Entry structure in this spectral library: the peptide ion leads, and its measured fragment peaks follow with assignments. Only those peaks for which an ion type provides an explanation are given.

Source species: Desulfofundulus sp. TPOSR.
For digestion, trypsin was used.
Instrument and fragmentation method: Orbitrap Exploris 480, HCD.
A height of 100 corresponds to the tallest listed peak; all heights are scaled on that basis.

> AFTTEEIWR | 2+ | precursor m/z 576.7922
102.056	5	imm E
120.081	80	imm F
159.093	4	imm W
175.120	13	y1
185.094	8	internal TT-H2O
191.119	69	a2
203.103	4	internal TT
219.114	35	b2
249.125	4	internal FT
320.163	4	b3
344.176	5	y2-NH3
361.200	14	y2
458.733	4	y7-H2O 2+
474.285	16	y3
532.265	12	y8-H2O 2+
541.275	4	y8 2+
567.787	7	precursor-H2O 2+
603.328	29	y4
732.373	50	y5
833.420	54	y6
916.457	6	y7-H2O
934.468	100	y7
Probability: 0.99

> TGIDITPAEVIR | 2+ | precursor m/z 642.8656
131.082	2	a2
159.077	12	b2
175.120	6	y1
201.126	3	internal ID-CO
215.140	3	internal IT
229.120	4	internal ID
244.165	2	a3
254.152	3	b3-H2O
272.162	7	b3
286.142	6	internal GID
312.158	2	internal DIT-H2O
330.168	3	internal DIT
342.206	2	internal IDI
342.708	4	y6 2+
369.178	9	b4-H2O
387.190	40	b4
387.272	4	y3
472.277	10	a5
482.265	3	b5-H2O
500.274	7	b5
516.318	2	y4
583.314	3	b6-H2O
587.356	2	y5
601.324	6	b6
633.854	6	precursor-H2O 2+
684.408	100	y6
785.457	80	y7
898.539	32	y8
1013.568	69	y9
Probability: 0.99